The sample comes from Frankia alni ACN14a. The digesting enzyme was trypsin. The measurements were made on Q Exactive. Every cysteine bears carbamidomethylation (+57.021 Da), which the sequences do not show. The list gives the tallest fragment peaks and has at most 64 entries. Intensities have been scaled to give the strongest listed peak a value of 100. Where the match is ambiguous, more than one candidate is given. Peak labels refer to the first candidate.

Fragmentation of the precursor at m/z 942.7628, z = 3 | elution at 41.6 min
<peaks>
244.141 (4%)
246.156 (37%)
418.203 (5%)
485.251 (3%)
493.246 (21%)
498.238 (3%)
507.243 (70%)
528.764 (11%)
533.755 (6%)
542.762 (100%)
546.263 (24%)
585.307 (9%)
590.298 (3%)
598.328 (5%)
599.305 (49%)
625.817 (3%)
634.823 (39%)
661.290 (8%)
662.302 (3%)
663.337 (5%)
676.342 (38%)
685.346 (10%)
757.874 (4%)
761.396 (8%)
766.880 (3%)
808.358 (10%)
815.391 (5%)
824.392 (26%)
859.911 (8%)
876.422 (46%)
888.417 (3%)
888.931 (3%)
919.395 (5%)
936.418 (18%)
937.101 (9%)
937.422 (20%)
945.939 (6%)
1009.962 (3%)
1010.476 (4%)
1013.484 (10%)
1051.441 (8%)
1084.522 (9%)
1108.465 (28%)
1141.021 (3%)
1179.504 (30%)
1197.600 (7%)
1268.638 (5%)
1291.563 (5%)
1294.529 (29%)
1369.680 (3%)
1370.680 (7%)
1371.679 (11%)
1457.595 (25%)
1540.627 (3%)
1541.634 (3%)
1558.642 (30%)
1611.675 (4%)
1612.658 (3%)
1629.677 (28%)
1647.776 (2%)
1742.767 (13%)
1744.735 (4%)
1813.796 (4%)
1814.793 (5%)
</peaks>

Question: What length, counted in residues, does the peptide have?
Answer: It has 26 residues.

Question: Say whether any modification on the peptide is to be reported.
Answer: No, none to report.

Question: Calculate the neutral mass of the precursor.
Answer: 2825.267 Da, i.e. (m/z − 1.00728) × 3.

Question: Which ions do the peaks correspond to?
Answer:
y2 +AR	246.156
y4 +GD	418.203
y5 +Q	546.263
y6 +D	661.290
y7 +F	808.358
y8 +Q	936.418
y9 +D	1051.441
y10 +G	1108.465
y11 +A	1179.504
y12 +D	1294.529
y13 +Y	1457.595
y14 +T	1558.642
y15 +A	1629.677
y16 +L	1742.767
y17 +A	1813.796
b2 +RS	244.141
b5 +PGS	485.251
b6 +L	598.328
b7 +Y	761.396
b8 +D	876.422
b9 +H	1013.484
b9++	507.243
b10 +A	1084.522
b10++	542.762
b11 +L	1197.600
b11++	599.305
b12 +A	1268.638
b12++	634.823
b13 +T	1369.680
b13++	685.346
b14++ +Y	766.880
b15 +D	1647.776
b15++	824.392
b16++ +A	859.911
b17++ +G	888.417
b18++ +D	945.939
b19++ +Q	1009.962
b21++ +FD	1141.021
y8-NH3	919.395
y14-H2O	1540.627
y15-H2O	1611.675
y15-NH3	1612.658
b9-H2O++	498.238
b10-H2O++	533.755
b11-H2O++	590.298
b12-H2O++	625.817
b13-H2O++	676.342
b14-H2O++	757.874
b15-H2O++	815.391
b18-NH3++	937.422
y14-H2O isotope	1541.634
y17 isotope	1814.793

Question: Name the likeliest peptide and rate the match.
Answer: RSPGSLYDHALATYDAGDQFDQGDAR
Confidence: 0.99

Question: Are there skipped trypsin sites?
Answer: Uncut after R1; total 1.

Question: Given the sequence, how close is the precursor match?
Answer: Calculation gives m/z 942.7620, hence an error of +0.9 ppm.

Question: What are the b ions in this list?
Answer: b2, b5, b6, b7, b8, b9, b10, b11, b12, b13, b14, b15, b16, b17, b18, b19 and b21.